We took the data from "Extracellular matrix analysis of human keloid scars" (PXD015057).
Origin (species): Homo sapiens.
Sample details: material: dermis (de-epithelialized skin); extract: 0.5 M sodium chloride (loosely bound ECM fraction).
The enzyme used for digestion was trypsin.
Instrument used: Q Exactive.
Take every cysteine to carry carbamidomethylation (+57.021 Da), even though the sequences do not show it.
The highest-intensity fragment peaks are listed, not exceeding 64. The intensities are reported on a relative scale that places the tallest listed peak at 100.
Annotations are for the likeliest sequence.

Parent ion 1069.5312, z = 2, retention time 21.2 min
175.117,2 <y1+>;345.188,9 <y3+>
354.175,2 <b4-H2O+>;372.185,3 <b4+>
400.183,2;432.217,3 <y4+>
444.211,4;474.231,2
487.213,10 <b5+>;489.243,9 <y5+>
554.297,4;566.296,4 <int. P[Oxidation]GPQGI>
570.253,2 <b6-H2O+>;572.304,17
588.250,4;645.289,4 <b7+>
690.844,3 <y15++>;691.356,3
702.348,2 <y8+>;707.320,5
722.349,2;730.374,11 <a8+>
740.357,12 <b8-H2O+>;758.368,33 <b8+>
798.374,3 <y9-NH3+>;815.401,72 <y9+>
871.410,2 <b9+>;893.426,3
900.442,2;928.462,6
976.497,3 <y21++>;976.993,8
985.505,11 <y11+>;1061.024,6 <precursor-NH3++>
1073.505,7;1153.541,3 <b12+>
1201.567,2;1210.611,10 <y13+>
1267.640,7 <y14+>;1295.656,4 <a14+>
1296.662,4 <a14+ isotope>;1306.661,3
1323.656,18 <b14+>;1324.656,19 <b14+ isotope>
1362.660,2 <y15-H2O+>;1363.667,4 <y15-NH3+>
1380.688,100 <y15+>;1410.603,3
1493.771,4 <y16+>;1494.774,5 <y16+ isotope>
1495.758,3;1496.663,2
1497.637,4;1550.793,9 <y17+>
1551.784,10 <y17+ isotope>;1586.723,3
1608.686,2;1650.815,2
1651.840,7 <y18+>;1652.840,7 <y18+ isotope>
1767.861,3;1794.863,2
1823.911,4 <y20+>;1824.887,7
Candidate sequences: {"GEKGDTGLP[Oxidation]GPQGIP[Oxidation]GGVGSP[Oxidation]GR": "75%"}
Observed mass: 2137.048 Da